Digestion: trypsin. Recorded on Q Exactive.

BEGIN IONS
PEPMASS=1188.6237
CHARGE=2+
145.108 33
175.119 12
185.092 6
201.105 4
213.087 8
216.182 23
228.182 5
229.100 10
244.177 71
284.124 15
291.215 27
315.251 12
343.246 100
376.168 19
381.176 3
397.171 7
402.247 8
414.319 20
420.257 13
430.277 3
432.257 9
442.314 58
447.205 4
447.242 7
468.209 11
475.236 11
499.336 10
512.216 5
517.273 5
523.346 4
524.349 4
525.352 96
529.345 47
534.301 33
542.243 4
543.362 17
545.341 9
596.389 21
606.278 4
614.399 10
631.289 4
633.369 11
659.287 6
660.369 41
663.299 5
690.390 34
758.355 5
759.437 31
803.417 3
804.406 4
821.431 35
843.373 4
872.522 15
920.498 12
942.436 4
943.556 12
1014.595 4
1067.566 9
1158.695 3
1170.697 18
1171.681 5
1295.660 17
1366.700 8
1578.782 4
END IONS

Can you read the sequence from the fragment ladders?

In neutral form, the 2+ precursor at m/z 1188.6237 has a mass of 2375.233 Da.

Here is the y series, read from the C-terminus and starting from water plus a proton (19.018):
y1 291.215: +272.197 = K(+144.10)
y2 420.257: +129.042 = E
y3 534.301: +114.044 = N
y4 633.369: +99.068 = V
y5 690.390: +57.021 = G
y6 821.431: +131.041 = M
y7 920.498: +99.067 = V
y8 1067.566: +147.068 = F
y10 1295.660: +228.094 = a gap consistent with D + L/I, or E + V, or M + P, or N + N
y11 1366.700: +71.040 = A
y13 1578.782: +212.082 = a gap consistent with D + P
Delta mass, final y ion to intact peptide (MH+): 797.46 = residues left unassigned

In the b series, reading runs from the N-terminus and begins at a proton (1.007):
b1 244.177: +243.170 = V with the terminal +144.10
b2 343.246: +99.069 = V
b3 442.314: +99.068 = V
b4 543.362: +101.048 = T
b5 614.399: +71.037 = A

Between the cleavages of b 614.399 and y 1578.782, by the precursor mass: 184.07 = a gap consistent with P + S

Together the steps give [iTRAQ4plex]-VVVTA[184.07 Da][212.082 Da]A[228.094 Da]FVMGVNEK[iTRAQ4plex], with each open stretch written as its mass.

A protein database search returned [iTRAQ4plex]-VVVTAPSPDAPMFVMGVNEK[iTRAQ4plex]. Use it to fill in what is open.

PS accounts for the 184.07 gap (calc. 184.085).
PD accounts for the 212.082 gap (calc. 212.080).
PM accounts for the 228.094 gap (calc. 228.093).
Total: 2375.247 Da calculated, 2375.233 Da from the precursor.

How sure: near certain, 99%
Fragment ions: 343.246 -> b2, 525.352 -> b4-H2O, 244.177 -> b1, 442.314 -> b3, 821.431 -> y6, 690.390 -> y5, 145.108 -> cleaved tag, 534.301 -> y3, 291.215 -> y1, 216.182 -> a1, 596.389 -> b5-H2O, 414.319 -> a3, 376.168 -> internal-PMF, 1295.660 -> y10, 543.362 -> b4, 284.124 -> internal-PDA, 420.257 -> y2, 920.498 -> y7, 315.251 -> a2, 475.236 -> internal-PMFV, 633.369 -> y4, 468.209 -> internal-PSPDA, 614.399 -> b5, 229.100 -> internal-PM, 1067.566 -> y8, 213.087 -> internal-PD, 1366.700 -> y11, 402.247 -> y2-H2O, 397.171 -> internal-PSPD, 185.092 -> internal-PS, 659.287 -> internal-PDAPMF, 517.273 -> y3-NH3, 663.299 -> internal-PMFVMG, 512.216 -> internal-PDAPM, 1578.782 -> y13, 804.406 -> y6-NH3, 606.278 -> internal-PMFVM, 201.105 -> internal-PM-CO, 447.205 -> internal-APMF, 381.176 -> internal-PDAP, 803.417 -> y6-H2O